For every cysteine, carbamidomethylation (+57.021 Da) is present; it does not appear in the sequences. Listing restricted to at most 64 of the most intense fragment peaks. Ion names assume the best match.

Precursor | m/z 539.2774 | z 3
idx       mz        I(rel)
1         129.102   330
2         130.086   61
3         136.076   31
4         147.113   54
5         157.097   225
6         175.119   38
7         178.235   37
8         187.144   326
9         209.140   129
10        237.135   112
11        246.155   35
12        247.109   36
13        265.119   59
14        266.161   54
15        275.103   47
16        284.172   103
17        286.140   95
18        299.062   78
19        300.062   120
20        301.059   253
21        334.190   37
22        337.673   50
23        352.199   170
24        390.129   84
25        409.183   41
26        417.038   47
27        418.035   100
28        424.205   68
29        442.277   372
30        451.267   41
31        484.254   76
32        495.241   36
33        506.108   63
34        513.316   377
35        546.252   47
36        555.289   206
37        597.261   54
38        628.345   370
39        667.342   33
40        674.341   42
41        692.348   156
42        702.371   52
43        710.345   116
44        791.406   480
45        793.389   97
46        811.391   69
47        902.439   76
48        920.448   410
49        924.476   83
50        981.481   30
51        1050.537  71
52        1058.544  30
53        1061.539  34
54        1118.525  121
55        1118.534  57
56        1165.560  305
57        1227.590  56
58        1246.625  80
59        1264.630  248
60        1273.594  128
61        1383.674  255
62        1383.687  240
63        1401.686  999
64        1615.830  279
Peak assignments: y1-18 at 129.10; y1-17 at 130.09; y1 at 147.11; a2 at 187.14; y2-18 at 266.16; y2 at 284.17; b3-18 at 334.19; y6-18^2+ at 337.67; b3 at 352.20; int(HAAE) at 409.18; b4 at 451.27; y4 at 484.25; y5 at 555.29; y6-18 at 674.34; y6 at 692.35; b8-18 at 793.39; b8 at 811.39; b9 at 924.48; y10 at 1050.54; b10 at 1061.54; y11 at 1165.56; y12-18 at 1246.63; y12 at 1264.63; y13-18 at 1383.67; y13 at 1401.69; parent at 1615.83
Best match: TIHVDSSALHAAEHK 0.99
Modifications: none
Elemental formula: C69H110N22O23
Calculated mass: 1614.8114 Da
Mass error: -0.6 ppm
Matched intensity: 47%
Bonds covered: 10 of 14
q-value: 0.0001
Taxon: Trichoplusia ni
Observed mass: 1614.810 Da

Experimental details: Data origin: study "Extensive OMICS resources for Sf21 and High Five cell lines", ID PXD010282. Species in the dataset: Spodoptera frugiperda and Trichoplusia ni. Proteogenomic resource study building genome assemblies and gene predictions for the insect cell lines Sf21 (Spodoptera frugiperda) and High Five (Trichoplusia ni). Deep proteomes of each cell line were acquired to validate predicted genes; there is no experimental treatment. Sample details: strain: High Five; material: cells; extract: tryptic peptides, high pH reversed-phase prefractionated; method: MaxQuant Andromeda peak list, HCD FTMS. The digestion used trypsin. Processing: isotope clusters collapsed and converted to charge 1; other peaks left as measured.